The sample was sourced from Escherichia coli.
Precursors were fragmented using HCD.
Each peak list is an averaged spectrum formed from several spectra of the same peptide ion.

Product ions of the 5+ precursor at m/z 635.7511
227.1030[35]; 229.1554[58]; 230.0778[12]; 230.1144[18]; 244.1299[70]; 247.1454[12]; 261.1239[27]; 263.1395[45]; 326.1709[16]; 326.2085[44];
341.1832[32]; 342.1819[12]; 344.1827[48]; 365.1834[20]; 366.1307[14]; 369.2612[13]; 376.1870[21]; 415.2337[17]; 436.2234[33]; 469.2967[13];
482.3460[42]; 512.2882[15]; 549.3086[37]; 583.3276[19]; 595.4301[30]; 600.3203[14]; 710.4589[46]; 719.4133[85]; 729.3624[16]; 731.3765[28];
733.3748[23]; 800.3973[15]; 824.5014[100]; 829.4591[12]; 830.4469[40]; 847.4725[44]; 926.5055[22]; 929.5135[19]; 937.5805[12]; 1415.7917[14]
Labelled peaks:
mz,ion
365.1834,y3
436.2234,y4
549.3086,y5
719.4133,y7
847.4725,y8
369.2612,b3
482.3460,b4
595.4301,b5
710.4589,b6
824.5014,b7
937.5805,b8
469.2967,b8^2
1415.7917,b12
261.1239,y2-NH3
829.4591,y8-H2O
830.4469,y8-NH3
415.2337,y8-H2O^2
230.0778,int. DN
366.1307,int. SDY
Likeliest peptide: RVLLLDNLSDYIKPGMSVEAIQGIIASMK (probable)
Elemental formula: C141H240N36O42S2
Theoretical neutral mass: 3173.7192 Da
Protein's organism: Escherichia coli
Order not fixed by the main ion series: R1-L3, S9-I12, K13-I21, G23-I24, S27-K29